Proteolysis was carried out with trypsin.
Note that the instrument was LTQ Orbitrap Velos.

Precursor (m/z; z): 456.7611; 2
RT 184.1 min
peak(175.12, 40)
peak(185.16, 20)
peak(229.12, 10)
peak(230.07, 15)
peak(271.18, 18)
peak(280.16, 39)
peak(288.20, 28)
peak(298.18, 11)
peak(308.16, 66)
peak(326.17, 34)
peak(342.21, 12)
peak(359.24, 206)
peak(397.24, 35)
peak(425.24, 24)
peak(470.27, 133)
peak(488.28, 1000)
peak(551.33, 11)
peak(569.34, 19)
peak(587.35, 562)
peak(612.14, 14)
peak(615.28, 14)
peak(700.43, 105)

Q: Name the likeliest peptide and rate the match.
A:
1. [-17.0265]-QTLVEALR - 0.99

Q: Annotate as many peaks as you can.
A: [(175.12, "y1 +R"), (288.20, "y2 +L"), (359.24, "y3 +A"), (488.28, "y4 +E"), (587.35, "y5 +V"), (700.43, "y6 +L"), (326.17, "b3 +[-17.0265]-QTL"), (425.24, "b4 +V"), (271.18, "y2-NH3"), (342.21, "y3-NH3"), (470.27, "y4-H2O"), (569.34, "y5-H2O"), (308.16, "b3-H2O"), (298.18, "a3"), (397.24, "a4"), (229.12, "int. VE")]

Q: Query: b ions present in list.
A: b3 and b4.

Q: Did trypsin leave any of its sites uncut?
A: No site was missed.